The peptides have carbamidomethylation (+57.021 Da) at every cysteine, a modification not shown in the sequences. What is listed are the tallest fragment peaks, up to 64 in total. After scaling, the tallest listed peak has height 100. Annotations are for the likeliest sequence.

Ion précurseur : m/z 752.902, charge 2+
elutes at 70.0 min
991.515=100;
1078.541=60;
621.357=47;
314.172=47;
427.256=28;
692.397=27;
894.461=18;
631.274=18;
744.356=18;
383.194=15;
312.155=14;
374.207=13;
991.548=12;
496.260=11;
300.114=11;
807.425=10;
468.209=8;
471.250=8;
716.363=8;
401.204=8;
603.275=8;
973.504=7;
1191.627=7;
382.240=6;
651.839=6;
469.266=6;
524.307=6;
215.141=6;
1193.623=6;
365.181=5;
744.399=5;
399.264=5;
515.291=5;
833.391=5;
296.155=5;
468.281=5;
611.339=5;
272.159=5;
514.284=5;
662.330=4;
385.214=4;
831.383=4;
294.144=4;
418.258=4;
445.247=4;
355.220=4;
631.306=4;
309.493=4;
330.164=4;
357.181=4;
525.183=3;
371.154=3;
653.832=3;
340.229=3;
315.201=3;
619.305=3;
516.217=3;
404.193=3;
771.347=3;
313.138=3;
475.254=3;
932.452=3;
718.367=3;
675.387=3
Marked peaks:
524.307	y4
621.357	y5 +P
692.397	y6 +A
807.425	y7 +D
894.461	y8 +S
991.515	y9 +P
496.260	y9++
1078.541	y10 +S
1191.627	y11 +L
314.172	b3 +AIE
427.256	b4 +L
514.284	b5 +S
611.339	b6 +P
973.504	y9-H2O
651.839	y12-H2O++
312.155	int ELS-H2O
330.164	int ELS
371.154	int PSDA
374.207	int PYI
445.247	int APYI
468.209	int PSDAP
475.254	int PYIT
631.274	int PSDAPY
Top candidate: AIELSPSDAPYITK [firm, 99%]
Elemental formula: C68H109N15O23; Cleavages seen: 8 of 13; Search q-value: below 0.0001; Protein: RNA-binding protein involved in heterochromatin assembly dri1 (dri1, O13801); Precursor neutral mass: 1503.789 Da; Residues the ladder does not order: A1-E3, Y11-K14

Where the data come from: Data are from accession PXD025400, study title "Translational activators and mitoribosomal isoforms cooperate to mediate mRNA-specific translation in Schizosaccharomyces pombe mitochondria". The sample derives from Schizosaccharomyces pombe 927. Sample details: material: mitochondria; extract: anti-cMyc immunoprecipitate. Cleavage enzyme: trypsin. Which instrument? timsTOF Pro.